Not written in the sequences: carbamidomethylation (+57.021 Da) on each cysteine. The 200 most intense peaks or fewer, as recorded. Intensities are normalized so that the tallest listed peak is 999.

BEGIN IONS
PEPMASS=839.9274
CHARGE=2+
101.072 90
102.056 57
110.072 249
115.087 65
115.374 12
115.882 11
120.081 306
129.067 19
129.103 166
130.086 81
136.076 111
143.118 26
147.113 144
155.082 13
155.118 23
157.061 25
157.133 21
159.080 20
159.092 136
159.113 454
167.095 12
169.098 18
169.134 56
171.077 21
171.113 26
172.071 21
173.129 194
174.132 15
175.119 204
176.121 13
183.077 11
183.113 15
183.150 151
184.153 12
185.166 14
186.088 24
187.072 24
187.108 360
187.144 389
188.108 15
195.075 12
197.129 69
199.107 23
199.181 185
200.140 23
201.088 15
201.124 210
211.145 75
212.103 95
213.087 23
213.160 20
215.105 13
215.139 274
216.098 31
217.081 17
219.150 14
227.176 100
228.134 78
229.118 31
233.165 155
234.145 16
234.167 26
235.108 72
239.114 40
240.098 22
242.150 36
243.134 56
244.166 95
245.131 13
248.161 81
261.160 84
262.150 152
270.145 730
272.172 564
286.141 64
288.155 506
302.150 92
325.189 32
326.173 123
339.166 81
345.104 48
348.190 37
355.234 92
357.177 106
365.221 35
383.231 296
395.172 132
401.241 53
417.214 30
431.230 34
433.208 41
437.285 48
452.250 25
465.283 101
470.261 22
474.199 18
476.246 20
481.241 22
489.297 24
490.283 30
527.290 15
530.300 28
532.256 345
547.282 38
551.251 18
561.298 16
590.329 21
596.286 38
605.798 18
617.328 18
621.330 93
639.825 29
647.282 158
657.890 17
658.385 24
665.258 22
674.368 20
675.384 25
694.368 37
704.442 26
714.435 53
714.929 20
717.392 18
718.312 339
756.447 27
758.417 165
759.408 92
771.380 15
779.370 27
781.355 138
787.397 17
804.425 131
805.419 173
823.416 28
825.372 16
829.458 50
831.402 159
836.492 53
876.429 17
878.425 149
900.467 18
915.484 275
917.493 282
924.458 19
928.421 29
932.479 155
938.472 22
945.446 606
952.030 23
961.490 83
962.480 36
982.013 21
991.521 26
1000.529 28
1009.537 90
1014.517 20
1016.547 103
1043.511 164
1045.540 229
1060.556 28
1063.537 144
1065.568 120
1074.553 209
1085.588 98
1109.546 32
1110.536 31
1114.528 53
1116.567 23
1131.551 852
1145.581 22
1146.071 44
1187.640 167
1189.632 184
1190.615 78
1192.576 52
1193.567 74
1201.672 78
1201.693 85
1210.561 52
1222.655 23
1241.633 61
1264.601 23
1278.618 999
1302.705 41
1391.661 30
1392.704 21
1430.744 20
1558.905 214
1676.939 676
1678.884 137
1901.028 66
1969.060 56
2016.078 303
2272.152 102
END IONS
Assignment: SVTIFSVNLADMEPR
Estimated probability: 0.99
Chemical formula: C73H119N19O24S
Theoretical neutral mass: 1677.8396 Da
Intensity explained: 39%
Bond coverage: 10 of 14
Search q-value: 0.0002
Protein: Protein kinase domain-containing protein (Tb10.70.6740, Q38CA8)
Taxon: Trypanosoma brucei
Precursor neutral mass: 1677.840 Da
Residues whose order the peaks leave open: S1-V2, S6-V7, L9-A10, M12-E13
What each peak is:
mz,ion
175.119,y1
272.172,y2
532.256,y4
647.282,y5
831.402,y7
945.446,y8
1131.551,y10
187.108,b2
288.155,b3
401.241,b4
928.421,y8-NH3
1114.528,y10-NH3
169.098,b2-H2O
270.145,b3-H2O
383.231,b4-H2O
530.300,b5-H2O
617.328,b6-H2O
159.113,a2
173.129,internal VT-CO
183.113,internal VT-H2O
187.072,internal AD
187.144,internal TI-CO
197.129,internal TI-H2O
200.140,internal NL-CO
201.124,internal VT
215.139,internal TI
228.134,internal NL
233.165,internal IF-CO
235.108,internal FS
261.160,internal IF
348.190,internal IFS
102.056,immonium E
120.081,immonium F
174.132,internal VT-CO isotope
176.121,y1 isotope
234.167,internal IF-CO isotope

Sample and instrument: This sample is of Trypanosoma brucei origin. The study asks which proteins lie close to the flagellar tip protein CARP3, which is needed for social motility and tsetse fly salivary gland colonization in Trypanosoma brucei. The sample: material: cells; time: bloodstream form. Digested with trypsin. The mass spectrometer used for acquisition was Q Exactive. Where isotope peaks gave a fragment's charge, it was converted to its singly charged m/z.